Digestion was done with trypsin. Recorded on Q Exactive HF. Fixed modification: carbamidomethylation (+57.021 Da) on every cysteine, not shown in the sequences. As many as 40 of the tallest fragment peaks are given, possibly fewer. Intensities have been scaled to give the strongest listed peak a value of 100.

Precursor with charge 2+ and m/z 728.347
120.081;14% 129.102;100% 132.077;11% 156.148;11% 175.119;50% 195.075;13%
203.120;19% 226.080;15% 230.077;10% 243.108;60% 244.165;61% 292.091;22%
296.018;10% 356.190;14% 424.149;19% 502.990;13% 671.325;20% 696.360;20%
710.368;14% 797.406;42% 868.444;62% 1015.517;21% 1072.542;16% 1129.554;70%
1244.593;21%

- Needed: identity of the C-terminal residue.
  Arginine, symbol R.

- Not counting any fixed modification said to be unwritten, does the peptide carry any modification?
  None to report.

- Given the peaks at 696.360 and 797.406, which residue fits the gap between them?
  Observed difference: 101.046. Matching residue: threonine (T). Residue mass: 101.048.

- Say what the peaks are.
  [(175.119, "y1"), (696.360, "y5"), (797.406, "y6"), (868.444, "y7"), (1015.517, "y8"), (1072.542, "y9"), (1129.554, "y10"), (1244.593, "y11"), (671.325, "y12 2+"), (195.075, "b2-NH3"), (424.149, "b5-NH3"), (230.077, "internal DGG"), (120.081, "immonium F")]

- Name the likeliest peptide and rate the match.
  - NPDGGFATYETKR | 0.99